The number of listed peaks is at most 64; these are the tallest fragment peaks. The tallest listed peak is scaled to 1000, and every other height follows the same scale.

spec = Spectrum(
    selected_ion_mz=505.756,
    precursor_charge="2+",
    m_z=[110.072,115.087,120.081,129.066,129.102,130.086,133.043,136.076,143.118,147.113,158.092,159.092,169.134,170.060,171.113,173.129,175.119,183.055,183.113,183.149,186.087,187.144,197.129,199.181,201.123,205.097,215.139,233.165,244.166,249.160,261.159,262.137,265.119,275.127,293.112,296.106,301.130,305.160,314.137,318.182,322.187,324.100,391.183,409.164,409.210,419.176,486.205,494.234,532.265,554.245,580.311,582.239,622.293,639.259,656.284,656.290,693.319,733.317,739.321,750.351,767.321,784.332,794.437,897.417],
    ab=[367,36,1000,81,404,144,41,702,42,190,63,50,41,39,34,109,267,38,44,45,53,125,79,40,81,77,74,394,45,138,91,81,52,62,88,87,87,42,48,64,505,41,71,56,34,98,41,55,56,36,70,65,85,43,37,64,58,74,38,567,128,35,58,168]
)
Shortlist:
1. LFGAQGDFR	confident
Modifications: none | Chemical formula: C46H67N13O13 | Cleavages seen: 7 of 8 | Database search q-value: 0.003 | Neutral mass: 1009.497 Da | Specificity: one end was not made by the enzyme | Order not shown by the fragments: G6-D7
Peak identities: y1 = 175.119; y2 = 322.187; y4 = 494.234; y5 = 622.293; y7 = 750.351; y8 = 897.417; b2 = 261.159; b3 = 318.182; y1-17 = 158.092; y2-17 = 305.160; y7-17 = 733.317; a2 = 233.165; GA internal = 129.066; QG internal = 186.087; FG internal = 205.097; immonium F = 120.081

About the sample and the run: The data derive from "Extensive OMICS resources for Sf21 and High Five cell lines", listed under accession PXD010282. Species listed for the study: Spodoptera frugiperda and Trichoplusia ni. Recorded for this sample: strain: Sf21; material: cells; extract: tryptic peptides, high pH reversed-phase prefractionated; method: MaxQuant Andromeda peak list, HCD FTMS. The digesting enzyme was trypsin. Fragment m/z values are singly charged equivalents where a charge could be assigned, and as recorded otherwise.